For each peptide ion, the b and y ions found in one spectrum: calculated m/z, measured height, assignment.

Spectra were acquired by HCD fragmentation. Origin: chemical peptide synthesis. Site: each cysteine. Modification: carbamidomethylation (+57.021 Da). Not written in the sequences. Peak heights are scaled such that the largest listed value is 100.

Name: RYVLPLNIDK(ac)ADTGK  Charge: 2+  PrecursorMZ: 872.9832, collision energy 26
147.113(19) [y1]
204.134(35) [y2]
305.182(100) [y3]
419.240(14) [b3]
420.209(33) [y4]
491.246(25) [y5]
532.324(88) [b4]
661.352(43) [y6]
742.461(16) [b6]
771.420(5) [b13++]
776.378(16) [y7]
856.504(17) [b7]
969.588(15) [b8]
1003.505(7) [y9]
1084.615(51) [b9]
1213.642(38) [y11]
1254.720(20) [b10]
1325.758(23) [b11]
1440.785(56) [b12]
1541.832(6) [b13]

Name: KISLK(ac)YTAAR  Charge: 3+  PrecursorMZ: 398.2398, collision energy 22
175.119(6) [y1]
209.624(10) [y4++]
242.186(4) [b2]
246.156(14) [y2]
291.156(10) [y5++]
306.708(25) [b5++]
317.193(55) [y3]
329.218(3) [b3]
376.208(8) [y6++]
388.239(2) [b6++]
418.241(97) [y4]
432.751(2) [y7++]
438.763(11) [b7++]
442.302(15) [b4]
581.304(100) [y5]
612.408(55) [b5]
751.410(2) [y6]
775.471(13) [b6]

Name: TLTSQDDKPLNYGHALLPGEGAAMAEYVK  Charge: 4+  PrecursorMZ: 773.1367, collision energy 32
147.113(34) [y1]
215.139(61) [b2]
246.181(21) [y2]
316.187(12) [b3]
370.686(7) [y6++]
403.219(3) [b4]
406.205(6) [y7++]
409.245(27) [y3]
531.277(3) [b5]
538.287(22) [y4]
609.324(100) [y5]
611.792(42) [y12++]
623.323(3) [b17+++]
646.304(6) [b6]
664.328(4) [y19+++]
668.334(7) [y13++]
717.349(1) [b13++]
724.876(3) [y14++]
734.373(1) [y21+++]
736.703(3) [b21+++]
740.365(96) [y6]
760.382(3) [b22+++]
761.331(9) [b7]
785.878(25) [b14++]
811.402(96) [y7]
821.397(49) [b15++]
828.924(3) [y16++]
851.420(3) [b25+++]
857.435(4) [y17++]
877.939(64) [b16++]
882.439(19) [y8]
889.426(12) [b8]
894.434(3) [b26+++]
934.481(100) [b17++]
939.460(39) [y9]
959.136(3) [y27+++]
983.007(3) [b18++]
1011.518(15) [b19++]
1068.503(7) [y10]
1076.039(4) [b20++]
1104.550(28) [b21++]
1125.525(13) [y11]
1140.069(7) [b22++]
1175.587(7) [b23++]
1213.606(3) [b11]
1222.577(31) [y12]
1335.661(4) [y13]
1433.691(4) [b13]
1448.745(4) [y14]
1754.871(3) [b16]
1867.955(6) [b17]

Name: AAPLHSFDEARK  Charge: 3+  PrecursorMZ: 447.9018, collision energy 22
143.081(14) [b2]
252.150(2) [y4++]
426.714(1) [y7++]
495.244(12) [y8++]
503.294(1) [y4]
551.786(4) [y9++]
600.312(100) [y10++]
618.321(1) [y5]
635.831(3) [y11++]
852.421(2) [y7]

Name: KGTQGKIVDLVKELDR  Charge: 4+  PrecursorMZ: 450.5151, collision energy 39
175.119(69) [y1]
186.124(18) [b2]
287.171(5) [b3]
290.146(15) [y2]
330.687(18) [y5++]
357.219(5) [b7++]
380.222(5) [y6++]
403.230(48) [y3]
406.753(3) [b8++]
415.230(5) [b4]
436.764(8) [y7++]
464.267(9) [b9++]
472.251(9) [b5]
494.277(12) [y8++]
532.273(100) [y4]
543.811(9) [y9++]
600.346(22) [b6]
660.367(91) [y5]
692.912(2) [y12++]
713.430(5) [b7]
759.436(22) [y6]
812.499(3) [b8]
872.520(8) [y7]
927.526(3) [b9]
987.547(14) [y8]
1086.615(6) [y9]

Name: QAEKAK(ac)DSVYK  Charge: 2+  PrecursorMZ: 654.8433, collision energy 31
147.113(51) [y1]
200.103(21) [b2]
310.176(100) [y2]
329.146(15) [b3]
409.245(8) [y3]
457.241(2) [b4]
490.774(25) [y8++]
496.277(49) [y4]
555.295(15) [y9++]
581.791(3) [b10++]
590.814(28) [y10++]
611.304(26) [y5]
698.383(4) [b6]
781.409(34) [y6]
813.410(8) [b7]
852.446(75) [y7]
900.442(4) [b8]
980.541(27) [y8]
999.511(14) [b9]
1109.584(39) [y9]
1162.574(11) [b10]
1180.621(4) [y10]

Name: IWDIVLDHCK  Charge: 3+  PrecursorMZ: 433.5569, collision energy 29
147.113(7) [y1]
222.605(5) [y3++]
280.118(3) [y4++]
300.171(19) [b2]
307.143(33) [y2]
336.660(9) [y5++]
386.195(26) [y6++]
415.198(47) [b3]
442.737(14) [y7++]
444.202(48) [y3]
500.250(36) [y8++]
528.282(4) [b4]
559.229(54) [y4]
593.290(38) [y9++]
627.350(3) [b5]
672.313(100) [y5]
771.382(90) [y6]
884.466(29) [y7]
999.493(26) [y8]

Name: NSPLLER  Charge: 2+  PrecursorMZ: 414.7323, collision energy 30
175.119(11) [y1]
202.082(18) [b2]
304.162(6) [y2]
314.195(49) [y5++]
417.246(38) [y3]
530.330(33) [y4]
627.382(100) [y5]